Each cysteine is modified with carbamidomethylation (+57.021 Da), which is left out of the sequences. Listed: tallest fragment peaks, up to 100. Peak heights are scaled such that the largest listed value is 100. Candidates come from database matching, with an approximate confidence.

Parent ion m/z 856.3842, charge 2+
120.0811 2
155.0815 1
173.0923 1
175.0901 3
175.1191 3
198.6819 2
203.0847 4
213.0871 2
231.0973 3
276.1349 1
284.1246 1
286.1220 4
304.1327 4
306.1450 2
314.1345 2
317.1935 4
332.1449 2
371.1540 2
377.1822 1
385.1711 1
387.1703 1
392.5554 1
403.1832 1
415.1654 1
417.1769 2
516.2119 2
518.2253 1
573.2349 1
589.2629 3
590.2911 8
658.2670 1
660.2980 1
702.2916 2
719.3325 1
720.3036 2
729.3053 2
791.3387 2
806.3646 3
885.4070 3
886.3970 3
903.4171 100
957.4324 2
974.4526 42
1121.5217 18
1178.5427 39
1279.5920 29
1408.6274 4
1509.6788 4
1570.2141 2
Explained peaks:
175.1191	y1
317.1935	y3
590.2911	y6
719.3325	y7
806.3646	y8
903.4171	y9
974.4526	y10
1121.5217	y11
1178.5427	y12
1279.5920	y13
1408.6274	y14
1509.6788	y15
203.0847	b2
304.1327	b3
885.4070	y9-H2O
886.3970	y9-NH3
957.4324	y10-NH3
286.1220	b3-H2O
415.1654	b4-H2O
516.2119	b5-H2O
573.2349	b6-H2O
720.3036	b7-H2O
791.3387	b8-H2O
175.0901	a2
276.1349	a3
155.0815	int AT-H2O
173.0923	int AT
213.0871	int TE-H2O
231.0973	int TE
306.1450	int TGF
314.1345	int PSE
332.1449	int TET
371.1540	int PSEG
377.1822	int TGFA
385.1711	int APSE
403.1832	int ATET
120.0811	imm F
Best match: MATETGFAPSEGSEAAR (high)
Modified residues: none
Theoretical neutral mass: 1710.7519 Da
Explained intensity: 94%
Bond coverage: 12 of 16
Protein: Flagellar filament outer layer protein (flaA, A0A0B7GZY3)
Position in protein: 332-348
Order not shown by the fragments: M1-A2, G12-E14

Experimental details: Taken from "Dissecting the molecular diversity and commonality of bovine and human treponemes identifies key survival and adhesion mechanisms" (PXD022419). Experimental condition: organism: Treponema phagedenis; material: cell pellet. Peptides were produced with trypsin as the protease. Run on Q Exactive.